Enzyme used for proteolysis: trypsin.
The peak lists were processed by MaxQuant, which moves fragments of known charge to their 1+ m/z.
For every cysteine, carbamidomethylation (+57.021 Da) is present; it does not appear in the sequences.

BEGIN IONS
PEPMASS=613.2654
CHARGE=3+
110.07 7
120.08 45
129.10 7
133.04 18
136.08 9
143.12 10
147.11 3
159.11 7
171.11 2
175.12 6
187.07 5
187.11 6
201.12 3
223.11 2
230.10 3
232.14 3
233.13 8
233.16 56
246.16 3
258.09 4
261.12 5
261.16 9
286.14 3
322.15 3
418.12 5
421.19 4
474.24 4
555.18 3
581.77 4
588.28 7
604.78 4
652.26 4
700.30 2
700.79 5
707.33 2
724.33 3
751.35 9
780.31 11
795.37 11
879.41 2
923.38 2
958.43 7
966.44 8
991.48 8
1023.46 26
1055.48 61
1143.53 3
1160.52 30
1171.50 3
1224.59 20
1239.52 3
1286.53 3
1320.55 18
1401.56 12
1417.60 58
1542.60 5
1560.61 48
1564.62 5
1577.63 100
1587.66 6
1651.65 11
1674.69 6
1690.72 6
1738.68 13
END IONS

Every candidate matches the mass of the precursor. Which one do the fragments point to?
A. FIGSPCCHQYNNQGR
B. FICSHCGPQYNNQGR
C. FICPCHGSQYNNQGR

Answer: C
b and y ions matched: 9 for A, 11 for B and 15 for C.

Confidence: 0.99
Explained peaks:
| m/z | ion |
|---|---|
| 175.12 | y1 |
| 232.14 | y2 |
| 474.24 | y4 |
| 588.28 | y5 |
| 751.35 | y6 |
| 879.41 | y7 |
| 966.44 | y8 |
| 1023.46 | y9 |
| 1160.52 | y10 |
| 1320.55 | y11 |
| 1417.60 | y12 |
| 1577.63 | y13 |
| 1690.72 | y14 |
| 261.16 | b2 |
| 421.19 | b3 |
| 652.26 | y11-NH3^2 |
| 700.30 | y12-H2O^2 |
| 700.79 | y12-NH3^2 |
| 1560.61 | y13-NH3 |
| 780.31 | y13-H2O^2 |
| 233.16 | a2 |
| 230.10 | int. CP-CO |
| 258.09 | int. CP |
| 418.12 | int. CPC |
| 555.18 | int. CPCH |
| 110.07 | imm(H) |
| 120.08 | imm(F) |
| 133.04 | imm(C(cam)) |
| 136.08 | imm(Y) |